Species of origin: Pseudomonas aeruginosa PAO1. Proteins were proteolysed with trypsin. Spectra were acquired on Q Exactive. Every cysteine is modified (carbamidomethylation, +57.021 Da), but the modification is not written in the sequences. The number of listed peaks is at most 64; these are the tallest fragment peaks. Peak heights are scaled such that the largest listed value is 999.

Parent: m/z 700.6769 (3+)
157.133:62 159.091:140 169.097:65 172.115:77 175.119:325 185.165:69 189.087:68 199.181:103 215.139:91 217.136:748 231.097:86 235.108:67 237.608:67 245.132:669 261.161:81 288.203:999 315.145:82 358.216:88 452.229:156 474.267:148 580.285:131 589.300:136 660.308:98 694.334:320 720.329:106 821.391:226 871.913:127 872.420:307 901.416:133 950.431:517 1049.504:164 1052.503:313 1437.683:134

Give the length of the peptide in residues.
Residue count: 18.

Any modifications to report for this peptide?
No, none.

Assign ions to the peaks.
175.119 [y1 +R], 288.203 [y2 +L], 474.267 [y4 +AD], 589.300 [y5 +D], 720.329 [y6 +M], 950.431 [y8 +ET], 871.913 [y15(2+)], 245.132 [b2 +MI], 358.216 [b3 +I], 217.136 [a2], 169.097 [internal-PA], 231.097 [internal-ET], 315.145 [internal-WQ], 452.229 [internal-PPAW], 580.285 [internal-PPAWQ], 694.334 [internal-PPAWQN], 159.091 [immonium W]

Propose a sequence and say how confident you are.
MIIPPAWQNVETMDADLR (0.99)

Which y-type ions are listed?
y1, y2, y4, y5, y6, y8 and y15.

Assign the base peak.
The signal at m/z 288.203 corresponds to y2, namely the last 2 residues (LR), charge 1+.